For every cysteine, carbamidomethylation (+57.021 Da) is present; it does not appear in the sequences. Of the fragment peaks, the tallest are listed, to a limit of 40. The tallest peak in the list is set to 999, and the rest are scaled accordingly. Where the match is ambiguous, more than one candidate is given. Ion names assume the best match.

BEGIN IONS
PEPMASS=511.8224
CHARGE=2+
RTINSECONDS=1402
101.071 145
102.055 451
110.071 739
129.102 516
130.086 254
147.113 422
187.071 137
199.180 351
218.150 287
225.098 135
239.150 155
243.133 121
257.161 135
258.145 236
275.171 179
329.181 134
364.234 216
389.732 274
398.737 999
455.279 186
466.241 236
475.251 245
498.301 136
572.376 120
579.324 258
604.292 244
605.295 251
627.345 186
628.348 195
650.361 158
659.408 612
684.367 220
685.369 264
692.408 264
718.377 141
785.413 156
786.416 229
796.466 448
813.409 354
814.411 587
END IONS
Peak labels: y1 +K at 147.113, y2 +A at 218.150, y5 +LQI at 572.376, y6 +S at 659.408, y7 +H at 796.466, y7(2+) at 398.737, y8(2+) +L at 455.279, b3 +LLH at 364.234, b6 +SLQ at 692.408, y1-H2O at 129.102, y1-NH3 at 130.086, y7-H2O(2+) at 389.732, a2 at 199.180, internal HS at 225.098, internal SLQ at 329.181, internal HSLQ at 466.241, immonium Q at 101.071, immonium H at 110.071
Call: LLHSLQIAK
ID confidence: 99%
Mods: none
Chemical formula: C47H83N13O12
Cleavages seen: 7 of 8
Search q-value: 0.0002
Protein: Nebulin-related-anchoring protein (NRAP, Q86VF7)
Species: Homo sapiens
Measured neutral mass: 1021.630 Da
Residues whose order the peaks leave open: L5-Q6
Likely interfering peptide: VRELEGELEAEQK, 3+, precursor 510.60. Ions: y2 at 275.171, y4 at 475.251, b4 at 498.301, y5 at 604.292, b5 at 627.345, b6 at 684.367, b7 at 813.409

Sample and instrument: In terms of species, the sample is from Homo sapiens. Sample details: material: right atrium biopsy; clinical group: mitral valve regurgitation; fraction: 6. Enzymatic digestion was performed using trypsin. Fragment spectra were generated by HCD and measured on Q Exactive.